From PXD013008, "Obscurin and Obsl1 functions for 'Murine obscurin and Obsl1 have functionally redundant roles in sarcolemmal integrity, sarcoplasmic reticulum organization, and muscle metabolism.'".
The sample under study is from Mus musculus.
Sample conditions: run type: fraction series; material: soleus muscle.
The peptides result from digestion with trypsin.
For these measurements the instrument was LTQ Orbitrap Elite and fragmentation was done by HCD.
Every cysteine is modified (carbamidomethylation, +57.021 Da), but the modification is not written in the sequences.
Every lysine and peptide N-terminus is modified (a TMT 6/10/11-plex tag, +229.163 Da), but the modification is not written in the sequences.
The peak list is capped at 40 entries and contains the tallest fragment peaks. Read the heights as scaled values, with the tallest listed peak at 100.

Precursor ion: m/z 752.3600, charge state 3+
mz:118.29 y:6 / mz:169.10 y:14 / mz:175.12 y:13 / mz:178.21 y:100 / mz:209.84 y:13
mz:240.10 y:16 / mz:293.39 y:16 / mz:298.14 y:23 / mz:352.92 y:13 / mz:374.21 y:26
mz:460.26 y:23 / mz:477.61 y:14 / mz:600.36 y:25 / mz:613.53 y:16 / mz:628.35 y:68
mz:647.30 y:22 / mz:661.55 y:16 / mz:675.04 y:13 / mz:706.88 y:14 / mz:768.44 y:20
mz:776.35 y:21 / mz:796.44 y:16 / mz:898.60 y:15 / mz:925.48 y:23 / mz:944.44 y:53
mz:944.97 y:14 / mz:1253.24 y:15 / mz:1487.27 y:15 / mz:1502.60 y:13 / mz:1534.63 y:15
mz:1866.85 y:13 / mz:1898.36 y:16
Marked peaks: 175.12: y1 | 298.14: EPA internal | 374.21: y3 | 460.26: b2 | 600.36: a4 | 628.35: b4 | 768.44: a6 | 776.35: y7 | 796.44: b6 | 925.48: b7 | 944.44: y9
Call: TEPAPAEEQEPAEGTDQAR (prob. 99%)
PTMs: only the fixed ones
Chemical formula: C90[13C]4H148N25[15N]O38
Calculated mass: 2254.0552 Da
Precursor error: +1.3 ppm
Bonds covered: 8 of 18
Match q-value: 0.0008
Precursor neutral mass: 2254.058 Da
Residues the ladder does not order: T1-E2, P3-A4, P5-A6, E8-E10, P11-A12, E13-D16, Q17-A18